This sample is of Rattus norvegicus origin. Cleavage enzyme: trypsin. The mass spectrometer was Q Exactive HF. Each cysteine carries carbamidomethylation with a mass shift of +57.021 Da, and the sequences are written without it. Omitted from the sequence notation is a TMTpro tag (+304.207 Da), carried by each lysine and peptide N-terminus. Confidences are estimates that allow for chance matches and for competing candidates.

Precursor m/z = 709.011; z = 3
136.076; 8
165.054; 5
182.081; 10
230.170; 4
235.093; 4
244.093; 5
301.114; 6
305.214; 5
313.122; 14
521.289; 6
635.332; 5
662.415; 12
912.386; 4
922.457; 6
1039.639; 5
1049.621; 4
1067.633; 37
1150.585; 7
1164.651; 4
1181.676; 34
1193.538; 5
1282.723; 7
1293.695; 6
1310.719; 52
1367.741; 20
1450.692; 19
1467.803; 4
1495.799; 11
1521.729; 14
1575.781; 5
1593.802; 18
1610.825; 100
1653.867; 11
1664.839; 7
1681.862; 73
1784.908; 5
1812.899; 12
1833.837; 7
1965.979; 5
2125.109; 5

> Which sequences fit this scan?
SENKNEGQDAMMY (confidence 99%)

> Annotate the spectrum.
{"b9": 1610.825, "b10": 1681.862, "b6": 1310.719, "b4": 1067.633, "b5": 1181.676, "b7": 1367.741, "b9-NH3": 1593.802, "y2": 313.122, "b11": 1812.899, "b8": 1495.799, "a10": 1653.867, "y1": 182.081, "imm(Y)": 136.076, "a6": 1282.723, "b10-NH3": 1664.839, "b2": 521.289, "int NEG": 301.114, "b6-NH3": 1293.695, "a11": 1784.908, "b3": 635.332, "a4": 1039.639, "whole tag": 305.214, "int EN": 244.093, "b4-H2O": 1049.621, "a8": 1467.803, "b5-NH3": 1164.651}

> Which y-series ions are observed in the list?
y1 and y2.

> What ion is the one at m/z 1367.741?
mz=1367.741; ion=b7; description=the first 7 residues (SENKNEG), charge 1+

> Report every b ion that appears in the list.
b2, b3, b4, b5, b6, b7, b8, b9, b10 and b11.